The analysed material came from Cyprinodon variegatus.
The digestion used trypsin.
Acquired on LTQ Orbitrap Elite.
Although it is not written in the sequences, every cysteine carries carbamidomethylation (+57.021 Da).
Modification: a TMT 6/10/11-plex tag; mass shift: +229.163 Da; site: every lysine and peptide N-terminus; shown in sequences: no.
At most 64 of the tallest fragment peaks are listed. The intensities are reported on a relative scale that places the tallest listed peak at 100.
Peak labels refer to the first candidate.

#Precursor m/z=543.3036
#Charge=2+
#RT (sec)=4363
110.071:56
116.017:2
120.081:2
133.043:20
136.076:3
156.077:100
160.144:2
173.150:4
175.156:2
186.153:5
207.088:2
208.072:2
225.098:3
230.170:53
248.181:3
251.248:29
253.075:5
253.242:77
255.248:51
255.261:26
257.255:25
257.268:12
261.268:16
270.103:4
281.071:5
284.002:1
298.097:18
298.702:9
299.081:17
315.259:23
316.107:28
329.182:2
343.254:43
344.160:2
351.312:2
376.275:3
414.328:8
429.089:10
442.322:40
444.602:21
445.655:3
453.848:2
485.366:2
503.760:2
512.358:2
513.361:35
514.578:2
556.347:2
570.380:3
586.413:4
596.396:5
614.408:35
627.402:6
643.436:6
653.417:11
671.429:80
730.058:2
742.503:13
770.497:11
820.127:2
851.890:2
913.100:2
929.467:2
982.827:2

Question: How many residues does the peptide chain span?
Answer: It has 8 residues.

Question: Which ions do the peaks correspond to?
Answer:
156.077 → y1
316.107 → y2
343.254 → b1
442.322 → b2
513.361 → b3
614.408 → b4
671.429 → b5
770.497 → b6
298.097 → y2-H2O
596.396 → b4-H2O
653.417 → b5-H2O
315.259 → a1
414.328 → a2
485.366 → a3
586.413 → a4
643.436 → a5
742.503 → a6
329.182 → int(VATG)
110.071 → imm(H)
133.043 → imm(C(cam))
230.170 → intact tag

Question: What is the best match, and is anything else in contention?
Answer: IVATGVCH
Probability correct: 0.99